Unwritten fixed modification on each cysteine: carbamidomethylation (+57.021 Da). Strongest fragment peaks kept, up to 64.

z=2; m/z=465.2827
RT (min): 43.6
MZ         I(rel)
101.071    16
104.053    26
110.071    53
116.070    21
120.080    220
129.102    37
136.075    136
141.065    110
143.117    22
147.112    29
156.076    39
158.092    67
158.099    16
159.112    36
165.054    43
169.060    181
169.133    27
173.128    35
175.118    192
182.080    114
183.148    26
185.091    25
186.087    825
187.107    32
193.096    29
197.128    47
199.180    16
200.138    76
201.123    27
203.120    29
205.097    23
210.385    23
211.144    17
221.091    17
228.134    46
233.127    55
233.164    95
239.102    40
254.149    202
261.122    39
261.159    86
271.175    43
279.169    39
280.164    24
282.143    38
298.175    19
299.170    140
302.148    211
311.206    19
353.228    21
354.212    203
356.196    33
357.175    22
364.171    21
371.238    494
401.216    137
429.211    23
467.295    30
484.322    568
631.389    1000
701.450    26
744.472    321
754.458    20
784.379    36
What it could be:
- ANIFIPVR: 99%
Mods: none | Chemical formula: C44H72N12O10 | Precursor mass error: +1.5 ppm | Matched intensity: 72% | Bonds covered: 5 of 7 | Observed mass: 928.551 Da | Residues whose order the peaks leave open: A1-N2, P6-V7
Ion assignments: Imm-F at 120.080, a2 at 158.092, b2-NH3 at 169.060, int(PV-CO) at 169.133, y1 at 175.118, int(IP-CO) at 183.148, b2 at 186.087, int(PV) at 197.128, int(NI-CO) at 200.138, int(IP) at 211.144, int(NI) at 228.134, int(IF-CO) at 233.164, int(IF) at 261.159, a3 at 271.175, b3-NH3 at 282.143, b3 at 299.170, y3-H2O at 353.228, y3-NH3 at 354.212, y3 at 371.238, b4-NH3 at 429.211, y4-NH3 at 467.295, y4 at 484.322, y5 at 631.389, y6 at 744.472

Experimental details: Source organism: Actinia fragacea. The sample: extract: SDT buffer protein extract, trypsin digest. Proteins were subjected to digestion with trypsin. The mass spectrometer was Q Exactive HF.